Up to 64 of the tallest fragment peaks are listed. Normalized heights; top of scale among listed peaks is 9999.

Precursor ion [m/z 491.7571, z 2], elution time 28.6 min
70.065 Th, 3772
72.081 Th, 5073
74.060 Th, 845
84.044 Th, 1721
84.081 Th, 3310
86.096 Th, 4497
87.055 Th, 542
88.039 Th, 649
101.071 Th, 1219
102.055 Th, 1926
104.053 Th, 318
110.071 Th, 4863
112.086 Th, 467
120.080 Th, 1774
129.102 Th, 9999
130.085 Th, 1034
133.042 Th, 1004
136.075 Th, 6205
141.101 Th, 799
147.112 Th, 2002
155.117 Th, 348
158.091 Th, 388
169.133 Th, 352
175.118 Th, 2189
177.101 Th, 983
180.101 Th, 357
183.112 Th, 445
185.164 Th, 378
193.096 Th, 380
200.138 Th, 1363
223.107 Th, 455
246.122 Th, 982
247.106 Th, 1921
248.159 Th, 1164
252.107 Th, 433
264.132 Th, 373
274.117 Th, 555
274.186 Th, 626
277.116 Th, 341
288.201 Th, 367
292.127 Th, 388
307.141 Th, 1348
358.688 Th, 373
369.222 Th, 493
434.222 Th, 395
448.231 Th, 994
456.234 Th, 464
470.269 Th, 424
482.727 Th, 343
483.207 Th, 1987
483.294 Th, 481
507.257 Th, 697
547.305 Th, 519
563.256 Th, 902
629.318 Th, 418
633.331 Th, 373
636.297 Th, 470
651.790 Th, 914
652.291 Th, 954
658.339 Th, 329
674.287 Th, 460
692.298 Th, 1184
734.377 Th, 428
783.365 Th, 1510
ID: AKFESLC[Carbamidomethyl]K [almost certain, 99%]
Monoisotopic mass: 981.4954 Da
Precursor error: +4.4 ppm
Matched intensity: 40%
Bond coverage: 6 of 7
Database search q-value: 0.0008
Precursor neutral mass: 981.500 Da
Order taken from the database: S5-L6
Peaks accounted for:
70.065 Th, 3772 [?]
72.081 Th, 5073 [?]
74.060 Th, 845 [?]
84.044 Th, 1721 [immonium E-H2O]
84.081 Th, 3310 [immonium K-NH3]
86.096 Th, 4497 [immonium L/I]
87.055 Th, 542 [?]
88.039 Th, 649 [?]
101.071 Th, 1219 [?]
102.055 Th, 1926 [immonium E]
104.053 Th, 318 [?]
110.071 Th, 4863 [?]
112.086 Th, 467 [?]
120.080 Th, 1774 [immonium F]
129.102 Th, 9999 [y1-H2O]
130.085 Th, 1034 [y1-NH3]
133.042 Th, 1004 [immonium C(cam)]
136.075 Th, 6205 [?]
141.101 Th, 799 [?]
147.112 Th, 2002 [y1]
155.117 Th, 348 [?]
158.091 Th, 388 [?]
169.133 Th, 352 [?]
175.118 Th, 2189 [?]
177.101 Th, 983 [?]
180.101 Th, 357 [?]
183.112 Th, 445 [b2-NH3]
185.164 Th, 378 [?]
193.096 Th, 380 [?]
200.138 Th, 1363 [b2]
223.107 Th, 455 [?]
246.122 Th, 982 [?]
247.106 Th, 1921 [?]
248.159 Th, 1164 [?]
252.107 Th, 433 [?]
264.132 Th, 373 [?]
274.117 Th, 555 [?]
274.186 Th, 626 [?]
277.116 Th, 341 [?]
288.201 Th, 367 [?]
292.127 Th, 388 [?]
307.141 Th, 1348 [y2]
358.688 Th, 373 [?]
369.222 Th, 493 [?]
434.222 Th, 395 [?]
448.231 Th, 994 [?]
456.234 Th, 464 [y7^2]
470.269 Th, 424 [?]
482.727 Th, 343 [?]
483.207 Th, 1987 [?]
483.294 Th, 481 [?]
507.257 Th, 697 [y4]
547.305 Th, 519 [?]
563.256 Th, 902 [?]
629.318 Th, 418 [?]
633.331 Th, 373 [?]
636.297 Th, 470 [y5]
651.790 Th, 914 [?]
652.291 Th, 954 [?]
658.339 Th, 329 [?]
674.287 Th, 460 [?]
692.298 Th, 1184 [?]
734.377 Th, 428 [?]
783.365 Th, 1510 [y6]

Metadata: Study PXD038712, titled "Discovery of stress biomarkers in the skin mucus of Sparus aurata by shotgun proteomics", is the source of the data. The sample material stems from Sparus aurata. Sample details: material: skin mucus; treatment: hypoxia. Digestion: trypsin. The instrument was Q Exactive.